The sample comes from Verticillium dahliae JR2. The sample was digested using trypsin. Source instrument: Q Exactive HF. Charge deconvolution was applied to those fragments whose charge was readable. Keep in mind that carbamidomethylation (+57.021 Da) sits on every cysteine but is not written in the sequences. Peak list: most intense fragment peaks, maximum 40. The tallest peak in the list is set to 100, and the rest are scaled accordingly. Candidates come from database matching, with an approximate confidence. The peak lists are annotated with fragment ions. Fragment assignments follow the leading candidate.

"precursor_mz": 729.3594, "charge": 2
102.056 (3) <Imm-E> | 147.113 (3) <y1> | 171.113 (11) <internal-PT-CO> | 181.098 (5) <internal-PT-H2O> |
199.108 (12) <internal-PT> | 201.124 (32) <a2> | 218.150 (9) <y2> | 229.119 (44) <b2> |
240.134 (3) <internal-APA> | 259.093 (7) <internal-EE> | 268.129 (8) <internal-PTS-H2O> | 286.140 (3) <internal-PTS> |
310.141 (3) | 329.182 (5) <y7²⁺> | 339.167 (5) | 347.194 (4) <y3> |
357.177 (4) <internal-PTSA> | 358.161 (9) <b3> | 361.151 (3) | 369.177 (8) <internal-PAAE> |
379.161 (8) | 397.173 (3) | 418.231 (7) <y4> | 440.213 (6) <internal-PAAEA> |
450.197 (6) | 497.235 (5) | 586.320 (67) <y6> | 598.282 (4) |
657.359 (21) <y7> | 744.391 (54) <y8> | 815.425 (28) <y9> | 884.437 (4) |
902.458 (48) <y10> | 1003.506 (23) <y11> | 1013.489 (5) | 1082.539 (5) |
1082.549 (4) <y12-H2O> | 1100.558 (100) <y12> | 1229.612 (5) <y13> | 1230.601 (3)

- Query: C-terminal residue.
  K = lysine.

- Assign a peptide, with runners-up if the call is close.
  VEEPTSASAPAAEAK 99%